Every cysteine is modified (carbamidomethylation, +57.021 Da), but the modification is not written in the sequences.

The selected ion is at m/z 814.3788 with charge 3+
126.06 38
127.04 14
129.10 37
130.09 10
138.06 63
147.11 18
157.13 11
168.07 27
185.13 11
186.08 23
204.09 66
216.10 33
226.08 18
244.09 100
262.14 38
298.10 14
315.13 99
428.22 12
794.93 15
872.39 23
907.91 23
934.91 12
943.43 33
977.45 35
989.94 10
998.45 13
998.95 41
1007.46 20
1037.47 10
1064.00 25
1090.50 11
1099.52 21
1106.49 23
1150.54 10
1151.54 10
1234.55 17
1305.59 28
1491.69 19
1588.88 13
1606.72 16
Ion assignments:
mz,ion
129.10,y1-H2O
130.09,y1-NH3
147.11,y1
157.13,int(AI-CO)
185.13,int(AI)
216.10,a2
226.08,b2-H2O
244.09,b2
262.14,y2
298.10,b3-NH3
315.13,b3
428.22,b4
872.39,y15(2+)
907.91,y16(2+)
934.91,y17-NH3(2+)
943.43,y17(2+)
977.45,y8
998.45,y18-H2O(2+)
998.95,y18-NH3(2+)
1007.46,y18(2+)
1037.47,b10
1064.00,y19(2+)
1090.50,b20(2+)
1099.52,y20(2+)
1106.49,y9
1234.55,y10
1305.59,y11
1491.69,y13
1606.72,y14
Hits:
* NEAIQAAHDSVAQEGQCRVDDK (firm)
Mods: only the fixed ones
Error: +4.4 ppm
Intensity explained: 73%
Backbone bonds with an ion: 15 of 21
Measured neutral mass: 2440.115 Da

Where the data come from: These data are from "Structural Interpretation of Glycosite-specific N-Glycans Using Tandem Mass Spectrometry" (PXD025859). Recorded for this sample: organism: Mus musculus; material: brain; treatment: untreated; extract: MAX glycopeptide enrichment. For digestion, trypsin was used. Instrument: Orbitrap Fusion Lumos (fragmentation by HCD).